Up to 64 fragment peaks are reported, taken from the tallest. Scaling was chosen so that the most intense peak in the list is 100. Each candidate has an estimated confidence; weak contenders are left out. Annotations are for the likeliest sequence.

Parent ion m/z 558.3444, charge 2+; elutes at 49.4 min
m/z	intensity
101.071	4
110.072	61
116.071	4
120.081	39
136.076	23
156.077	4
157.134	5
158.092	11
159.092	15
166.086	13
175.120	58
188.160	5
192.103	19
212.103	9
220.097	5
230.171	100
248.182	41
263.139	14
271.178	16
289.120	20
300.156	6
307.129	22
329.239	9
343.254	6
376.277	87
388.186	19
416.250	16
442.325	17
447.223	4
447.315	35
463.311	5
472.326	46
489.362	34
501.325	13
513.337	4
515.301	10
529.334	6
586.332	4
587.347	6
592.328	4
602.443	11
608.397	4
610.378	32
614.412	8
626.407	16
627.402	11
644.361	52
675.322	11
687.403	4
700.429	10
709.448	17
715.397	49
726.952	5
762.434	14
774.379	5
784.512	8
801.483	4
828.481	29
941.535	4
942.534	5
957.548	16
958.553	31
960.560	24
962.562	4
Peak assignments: 230.171 -> cleaved tag | 175.120 -> y1 | 644.361 -> b3 | 715.397 -> b4 | 472.326 -> y4 | 828.481 -> b5 | 271.178 -> y2-NH3 | 416.250 -> b1 | 159.092 -> Imm-W | 158.092 -> y1-NH3 | 700.429 -> y6 | 300.156 -> int(LDA) | 529.334 -> b2 | 587.347 -> y5 | 687.403 -> a4
Peptide call: (+229.16)-WLDAIIR
Estimated confidence: 0.99
Chemical formula: C50[13C]4H87N12[15N]O12
Precursor error: +3.7 ppm
Share of listed intensity explained: 36%
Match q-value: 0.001
From protein: Phosphatidylinositol 3,4,5-trisphosphate-dependent Rac exchanger 1 protein (PREX1, Q8TCU6)
Position in protein: 383-389
Protein's organism: Homo sapiens
Neutral mass: 1114.674 Da
Stretches of unproven order: none

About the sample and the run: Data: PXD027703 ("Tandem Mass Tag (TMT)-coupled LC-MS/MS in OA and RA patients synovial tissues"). The sample originates from Homo sapiens. Experimental condition: run type: fraction series; material: synovial tissue; mixed groups: rheumatoid arthritis pools and osteoarthritis pools; extract: high pH reversed-phase peptide fraction. The digest was prepared with trypsin. Fragmentation: HCD; instrument: Q Exactive.